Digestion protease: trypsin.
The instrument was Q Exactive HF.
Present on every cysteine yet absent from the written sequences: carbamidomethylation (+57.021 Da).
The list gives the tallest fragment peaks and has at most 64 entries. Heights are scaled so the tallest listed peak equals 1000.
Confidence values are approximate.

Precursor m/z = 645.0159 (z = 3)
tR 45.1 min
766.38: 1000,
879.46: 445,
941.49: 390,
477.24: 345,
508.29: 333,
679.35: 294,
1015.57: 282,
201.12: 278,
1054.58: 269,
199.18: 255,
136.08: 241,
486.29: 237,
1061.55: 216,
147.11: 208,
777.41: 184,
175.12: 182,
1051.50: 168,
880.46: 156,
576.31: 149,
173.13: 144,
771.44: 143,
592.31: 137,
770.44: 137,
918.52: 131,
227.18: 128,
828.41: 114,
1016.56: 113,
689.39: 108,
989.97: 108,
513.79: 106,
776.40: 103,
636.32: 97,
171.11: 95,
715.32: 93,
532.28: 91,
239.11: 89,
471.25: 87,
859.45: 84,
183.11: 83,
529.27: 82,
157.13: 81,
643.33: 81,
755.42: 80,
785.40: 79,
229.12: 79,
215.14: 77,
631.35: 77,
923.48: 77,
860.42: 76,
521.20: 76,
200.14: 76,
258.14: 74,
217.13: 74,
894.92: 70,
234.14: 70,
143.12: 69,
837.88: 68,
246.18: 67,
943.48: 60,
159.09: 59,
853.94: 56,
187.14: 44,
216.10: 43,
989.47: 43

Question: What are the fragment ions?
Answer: 147.11 [y1], 246.18 [y2], 592.31 [y5], 679.35 [y6], 766.38 [y7], 879.46 [y8], 853.94 [y16(2+)], 227.18 [b2], 755.42 [b7], 941.49 [b9], 471.25 [b9(2+)], 1054.58 [b10], 234.14 [b4-NH3(2+)], 923.48 [b9-H2O], 199.18 [a2]

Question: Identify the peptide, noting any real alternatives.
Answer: LLKEAAEEGLISSSQMVK 99%

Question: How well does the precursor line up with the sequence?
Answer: +1.1 ppm, based on a calculated m/z of 645.0152.